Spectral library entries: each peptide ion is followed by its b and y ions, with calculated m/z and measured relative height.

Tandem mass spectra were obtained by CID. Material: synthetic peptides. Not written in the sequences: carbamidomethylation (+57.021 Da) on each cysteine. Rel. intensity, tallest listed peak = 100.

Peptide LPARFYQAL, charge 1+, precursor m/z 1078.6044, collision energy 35
<peaks>
438.28 = 12 = b4
585.35 = 4 = b5
748.41 = 12 = b6
797.43 = 21 = y6
868.47 = 16 = y7
876.47 = 16 = b7
947.51 = 36 = b8
965.52 = 100 = y8
</peaks>

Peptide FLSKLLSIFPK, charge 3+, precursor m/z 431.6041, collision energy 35
<peaks>
147.11 = 1 = y1
196.12 = 1 = y3²⁺
238.65 = 1 = b4²⁺
244.17 = 2 = y2
252.66 = 1 = y4²⁺
261.16 = 9 = b2
295.19 = 1 = b5²⁺
296.18 = 3 = y5²⁺
348.19 = 1 = b3
351.73 = 4 = b6²⁺
352.72 = 5 = y6²⁺
391.23 = 6 = y3
395.25 = 1 = b7²⁺
409.26 = 1 = y7²⁺
451.79 = 1 = b8²⁺
473.31 = 1 = y8²⁺
476.29 = 1 = b4
504.32 = 3 = y4
516.83 = 100 = y9²⁺
525.32 = 1 = b9²⁺
573.37 = 21 = y10²⁺
573.85 = 21 = b10²⁺
589.37 = 2 = b5
591.35 = 11 = y5
702.45 = 2 = b6
704.43 = 1 = y6
789.49 = 2 = b7
817.52 = 3 = y7
902.57 = 1 = b8
945.61 = 1 = y8
1032.65 = 1 = y9
1049.64 = 1 = b9
</peaks>

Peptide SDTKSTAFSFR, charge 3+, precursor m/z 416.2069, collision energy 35
<peaks>
175.12 = 10 = y1
203.07 = 24 = b2
205.11 = 7 = y3²⁺
260.12 = 1 = b5²⁺
278.65 = 97 = y4²⁺
304.11 = 2 = b3
310.65 = 4 = b6²⁺
314.17 = 13 = y5²⁺
322.19 = 20 = y2
346.17 = 37 = b7²⁺
409.22 = 89 = y3
419.70 = 1 = b8²⁺
432.21 = 3 = b4
463.22 = 6 = b9²⁺
472.25 = 5 = y8²⁺
519.24 = 2 = b5
522.78 = 100 = y9²⁺
536.75 = 2 = b10²⁺
556.29 = 79 = y4
580.29 = 7 = y10²⁺
620.29 = 7 = b6
627.32 = 4 = y5
691.33 = 46 = b7
728.37 = 1 = y6
815.40 = 1 = y7
838.39 = 2 = b8
</peaks>

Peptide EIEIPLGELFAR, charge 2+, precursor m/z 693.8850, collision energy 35
<peaks>
243.13 = 3 = b2
246.16 = 1 = y2
372.18 = 11 = b3
393.22 = 2 = y3
403.23 = 1 = y7²⁺
451.76 = 8 = y8²⁺
485.26 = 9 = b4
506.31 = 5 = y4
508.30 = 2 = y9²⁺
572.82 = 1 = y10²⁺
582.31 = 1 = b5
629.36 = 1 = y11²⁺
635.35 = 1 = y5
752.42 = 1 = b7
805.46 = 1 = y7
881.46 = 1 = b8
902.51 = 100 = y8
994.55 = 1 = b9
1015.59 = 5 = y9
1141.61 = 1 = b10
1144.64 = 6 = y10
1212.65 = 1 = b11
</peaks>

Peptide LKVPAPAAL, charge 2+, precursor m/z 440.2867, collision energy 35
<peaks>
132.10 = 13 = y1
203.14 = 19 = y2
242.19 = 69 = b2
255.18 = 1 = b5²⁺
274.18 = 2 = y3
303.70 = 1 = b6²⁺
339.22 = 8 = b7²⁺
341.25 = 56 = b3
371.23 = 84 = y4
374.74 = 100 = b8²⁺
383.74 = 17 = y8²⁺
509.34 = 66 = b5
539.32 = 98 = y6
606.40 = 3 = b6
638.39 = 88 = y7
677.43 = 38 = b7
748.47 = 49 = b8
766.48 = 9 = y8
</peaks>

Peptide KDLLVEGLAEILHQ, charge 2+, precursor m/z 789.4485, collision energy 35
<peaks>
244.13 = 7 = b2
284.14 = 21 = y2
357.21 = 10 = b3
378.22 = 1 = b7²⁺
397.22 = 10 = y3
412.24 = 2 = y7²⁺
470.28 = 11 = b9²⁺
470.30 = 11 = b4
505.27 = 4 = y9²⁺
510.30 = 12 = y4
534.80 = 2 = b10²⁺
554.80 = 2 = y10²⁺
569.37 = 29 = b5
591.34 = 5 = b11²⁺
611.35 = 3 = y11²⁺
639.35 = 19 = y5
698.41 = 33 = b6
710.38 = 37 = y6
716.41 = 100 = b13²⁺
725.40 = 23 = y13²⁺
755.43 = 11 = b7
823.47 = 11 = y7
868.51 = 26 = b8
880.49 = 63 = y8
939.55 = 19 = b9
1009.53 = 60 = y9
1068.59 = 27 = b10
1108.60 = 41 = y10
1181.68 = 25 = b11
1221.68 = 12 = y11
1294.76 = 58 = b12
1334.77 = 12 = y12
1431.82 = 13 = b13
1449.79 = 14 = y13
</peaks>

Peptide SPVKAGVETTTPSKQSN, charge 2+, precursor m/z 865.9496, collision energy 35
<peaks>
284.16 = 4 = b3
348.15 = 2 = y3
412.26 = 14 = b4
476.25 = 6 = y4
483.29 = 19 = b5
540.31 = 8 = b6
563.28 = 1 = y5
639.38 = 33 = b7
660.33 = 100 = y13²⁺
660.33 = 100 = y6
692.38 = 5 = b14²⁺
724.37 = 36 = y14²⁺
756.41 = 56 = b15²⁺
761.38 = 34 = y7
768.43 = 42 = b8
773.91 = 23 = y15²⁺
799.92 = 75 = b16²⁺
822.43 = 19 = y16²⁺
963.47 = 30 = y9
970.52 = 15 = b10
1071.57 = 90 = b11
1092.52 = 27 = y10
1168.62 = 1 = b12
1191.59 = 6 = y11
1248.61 = 30 = y12
1255.65 = 7 = b13
1319.64 = 33 = y13
1383.75 = 14 = b14
1447.74 = 8 = y14
1546.81 = 1 = y15
</peaks>

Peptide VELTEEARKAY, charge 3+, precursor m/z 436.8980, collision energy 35
<peaks>
182.08 = 1 = y1
229.12 = 11 = b2
253.12 = 1 = y2
269.16 = 1 = y4²⁺
304.68 = 3 = y5²⁺
342.20 = 1 = b3
369.20 = 1 = y6²⁺
381.21 = 1 = y3
443.25 = 1 = b4
484.25 = 10 = y8²⁺
528.79 = 1 = b9²⁺
537.31 = 1 = y4
540.79 = 100 = y9²⁺
564.31 = 1 = b10²⁺
572.29 = 1 = b5
605.31 = 14 = y10²⁺
608.35 = 1 = y5
701.34 = 1 = b6
737.39 = 1 = y6
866.44 = 1 = y7
967.48 = 1 = y8
</peaks>

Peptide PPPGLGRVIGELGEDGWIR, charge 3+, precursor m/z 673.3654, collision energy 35
<peaks>
195.11 = 1 = b2
288.20 = 1 = y2
292.17 = 1 = b3
338.20 = 1 = b7²⁺
349.19 = 1 = b4
387.73 = 1 = b8²⁺
388.19 = 1 = y6²⁺
416.70 = 1 = y7²⁺
444.28 = 1 = b9²⁺
462.27 = 1 = b5
473.24 = 1 = y8²⁺
474.28 = 1 = y3
519.29 = 1 = b6
531.30 = 10 = y4
537.31 = 3 = b11²⁺
537.76 = 3 = y9²⁺
593.85 = 3 = b12²⁺
622.36 = 1 = b13²⁺
622.82 = 1 = y11²⁺
646.33 = 4 = y5
686.88 = 1 = b14²⁺
744.40 = 10 = b15²⁺
750.40 = 1 = y13²⁺
772.91 = 1 = b16²⁺
774.46 = 1 = b8
775.37 = 2 = y6
778.91 = 5 = y14²⁺
832.39 = 7 = y7
835.45 = 3 = y15²⁺
865.95 = 1 = b17²⁺
887.55 = 2 = b9
912.49 = 100 = y17²⁺
944.57 = 1 = b10
945.48 = 2 = y8
961.02 = 18 = y18²⁺
1073.61 = 1 = b11
1074.52 = 1 = y9
1131.54 = 1 = y10
1186.69 = 1 = b12
1244.63 = 1 = y11
1343.70 = 1 = y12
1372.76 = 1 = b14
</peaks>

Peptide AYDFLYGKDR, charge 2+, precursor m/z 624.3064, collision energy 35
<peaks>
175.12 = 1 = y1
235.11 = 12 = b2
290.15 = 6 = y2
319.67 = 3 = y5²⁺
350.13 = 27 = b3
376.21 = 11 = y6²⁺
418.24 = 7 = y3
449.74 = 43 = y7²⁺
475.26 = 56 = y4
497.20 = 9 = b4
507.26 = 32 = y8²⁺
537.25 = 3 = b9²⁺
588.79 = 21 = y9²⁺
610.29 = 12 = b5
638.33 = 100 = y5
751.41 = 48 = y6
773.35 = 6 = b6
830.37 = 1 = b7
898.48 = 24 = y7
958.47 = 1 = b8
1013.51 = 33 = y8
1073.49 = 15 = b9
1176.57 = 1 = y9
</peaks>